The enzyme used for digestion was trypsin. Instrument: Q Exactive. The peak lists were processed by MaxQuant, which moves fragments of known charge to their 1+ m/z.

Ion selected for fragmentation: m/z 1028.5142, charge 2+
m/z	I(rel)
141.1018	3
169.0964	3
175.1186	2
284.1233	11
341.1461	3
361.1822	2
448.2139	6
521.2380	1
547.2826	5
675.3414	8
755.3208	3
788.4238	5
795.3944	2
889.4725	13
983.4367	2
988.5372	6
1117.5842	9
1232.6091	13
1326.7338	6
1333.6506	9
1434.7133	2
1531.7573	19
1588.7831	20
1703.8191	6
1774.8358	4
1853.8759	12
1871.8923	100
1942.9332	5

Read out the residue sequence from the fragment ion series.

Converting the precursor at m/z 1028.5142 (2+) to neutral mass gives 2055.014 Da.

Reading from the C-terminal end, the y series starts at water plus a proton (19.018):
y1 175.1186: +156.1008 = R
y(n) 361.1822: +186.0636 = a mass that would fit W, or A + D, or E + G
y(n) 448.2139: +87.0317 = S
y(n) 547.2826: +99.0687 = V
y(n) 675.3414: +128.0588 = Q
y(n) 788.4238: +113.0824 = L/I
y(n) 889.4725: +101.0487 = T
y(n) 988.5372: +99.0647 = V
y(n) 1117.5842: +129.0470 = E
y(n) 1232.6091: +115.0249 = D
y(n) 1333.6506: +101.0415 = T
y(n) 1434.7133: +101.0627 = T
y(n) 1531.7573: +97.0440 = P
y(n) 1588.7831: +57.0258 = G
y(n) 1703.8191: +115.0360 = D
y(n) 1871.8923: +168.0732 = a mass that would fit A + P
y(n) 1942.9332: +71.0409 = A
Difference between MH+ and the last y ion: 113.09 = L/I

That gives LA[168.0732]DGPTTDEVTLQVS[186.0636]R; these steps do not settle the rest. L stands for leucine or isoleucine, which have the same mass.

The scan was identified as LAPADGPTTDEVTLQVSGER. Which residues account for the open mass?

168.0732 = PA (calculated 168.090)
186.0636 = GE (calculated 186.064)
Calculated mass 2055.012 Da; observed 2055.014 Da.

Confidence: firm
Annotation: 175.12 y_1; 361.18 y_3; 448.21 y_4; 547.28 y_5; 675.34 y_6; 788.42 y_7; 889.47 y_8; 988.54 y_9; 1117.58 y_10; 1232.61 y_11; 1333.65 y_12; 1434.71 y_13; 1531.76 y_14; 1588.78 y_15; 1703.82 y_16; 1774.84 y_17; 1871.89 y_18; 1942.93 y_19; 1853.88 y_18-H2O; 141.10 internal-AP-CO; 169.10 internal-AP; 284.12 internal-PAD; 341.15 internal-PADG